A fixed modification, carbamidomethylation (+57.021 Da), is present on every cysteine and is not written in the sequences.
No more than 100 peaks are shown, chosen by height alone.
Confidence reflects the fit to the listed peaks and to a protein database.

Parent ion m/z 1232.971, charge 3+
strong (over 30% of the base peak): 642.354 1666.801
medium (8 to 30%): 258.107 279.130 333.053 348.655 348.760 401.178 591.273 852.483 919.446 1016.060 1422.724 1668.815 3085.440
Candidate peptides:
  REDLKPLFIVGGVYDTLNPFFENITNIEWEK: 60%
  none of these: 40%
Annotated peaks:
| m/z | ion |
|---|---|
| 1666.801 | y13 |
| 642.354 | b5 |
| 401.178 | b3 |
| 919.446 | y7 |
| 591.273 | y4 |
| 852.483 | b7 |

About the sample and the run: Sample: Nitrososphaera viennensis EN76. Experimental condition: strain: EN76; material: cells; treatment: copper limitation (TETA chelator); time: 13 days; extract: TRIzol protein extract. The digesting enzyme was trypsin. Measurements were performed with Q Exactive Plus as the instrument. Fragment m/z values are singly charged equivalents where a charge could be assigned, and as recorded otherwise.